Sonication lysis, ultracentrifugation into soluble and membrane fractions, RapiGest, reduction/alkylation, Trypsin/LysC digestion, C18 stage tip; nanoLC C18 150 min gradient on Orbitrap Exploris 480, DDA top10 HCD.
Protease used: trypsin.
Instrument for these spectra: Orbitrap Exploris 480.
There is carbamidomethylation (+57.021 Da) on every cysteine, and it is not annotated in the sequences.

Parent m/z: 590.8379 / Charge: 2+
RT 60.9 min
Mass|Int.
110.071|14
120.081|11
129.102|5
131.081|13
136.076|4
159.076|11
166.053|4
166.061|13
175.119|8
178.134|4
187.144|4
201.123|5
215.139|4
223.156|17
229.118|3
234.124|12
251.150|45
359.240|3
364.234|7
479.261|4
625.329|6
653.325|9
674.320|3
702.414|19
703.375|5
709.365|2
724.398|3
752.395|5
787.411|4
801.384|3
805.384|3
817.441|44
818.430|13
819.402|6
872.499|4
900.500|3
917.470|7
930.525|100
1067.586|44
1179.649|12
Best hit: LHIDLTEALR [confident, 99%]
Modifications: none
Share of listed intensity explained: 67%
Observed mass: 1179.661 Da
Residues whose order the peaks leave open: L5-E7, A8-L9
Peaks accounted for: 110.071: immonium H; 175.119: y1; 187.144: int LT-CO; 201.123: int ID-CO; 215.139: int LT; 223.156: a2; 229.118: int ID; 251.150: b2; 359.240: y3; 364.234: b3; 479.261: b4; 702.414: y6; 817.441: y7; 930.525: y8; 1067.586: y9